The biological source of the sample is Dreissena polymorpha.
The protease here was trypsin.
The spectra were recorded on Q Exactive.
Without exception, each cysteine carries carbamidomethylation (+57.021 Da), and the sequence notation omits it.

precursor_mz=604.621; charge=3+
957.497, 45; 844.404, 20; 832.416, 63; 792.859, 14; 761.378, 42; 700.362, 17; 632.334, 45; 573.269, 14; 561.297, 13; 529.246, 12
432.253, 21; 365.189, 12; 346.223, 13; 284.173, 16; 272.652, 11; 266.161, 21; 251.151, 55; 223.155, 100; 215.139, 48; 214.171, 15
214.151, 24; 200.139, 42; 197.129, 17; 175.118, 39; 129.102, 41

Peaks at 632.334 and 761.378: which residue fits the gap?
Gap: 129.044 | Match: glutamate (E) | Residue mass: 129.043

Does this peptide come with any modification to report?
No, none to report.

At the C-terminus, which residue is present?
Arginine [R].

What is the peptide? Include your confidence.
NLHKDNEEAEAEKER
Probability: 99%
Runners-up: none close

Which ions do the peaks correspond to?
[(175.118, "y(1)"), (200.139, "a(2)"), (365.189, "b(3)"), (432.253, "y(3)"), (561.297, "y(4)"), (632.334, "y(5)"), (761.378, "y(6)"), (792.859, "y(13)(2+)"), (832.416, "y(7)")]

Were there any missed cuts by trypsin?
Yes: after K4 and K13 (2 in all).